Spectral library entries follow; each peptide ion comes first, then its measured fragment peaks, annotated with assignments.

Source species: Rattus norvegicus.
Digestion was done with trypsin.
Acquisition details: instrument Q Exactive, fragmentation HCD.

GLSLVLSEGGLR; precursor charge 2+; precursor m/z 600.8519
143.118 223 a2
147.112 113
159.092 96
169.133 103
171.113 181 b2
173.128 220
175.119 184 y1
185.128 79
185.165 557
187.144 212
199.180 59
201.123 286
213.159 525
217.136 102
229.117 59
240.134 283 b3-H2O
244.165 62
245.131 102
246.156 119
258.145 303 b3
267.115 60
285.134 83
325.223 116
326.245 125 internal-LVL
339.205 97
343.233 64 a4
353.218 181 b4-H2O
371.228 62 b4
375.198 89
392.213 85
402.245 206 y4
447.255 92
470.297 63 b5
491.281 66
504.240 126
531.288 125 y5
532.352 64
579.240 93
592.333 128 prec-NH3++
597.248 77
617.325 336
618.320 677 y6
686.370 63
694.353 66
701.287 234
728.353 71
731.403 999 y7
746.367 506
763.359 75
773.394 337
781.384 133
782.375 84
786.374 59
814.369 157
830.472 641 y8
872.462 276
874.487 128
877.405 671
943.553 145 y9
985.543 62
989.534 187
990.490 904
1030.587 204 y10
1103.569 96
Posterior probability: 99%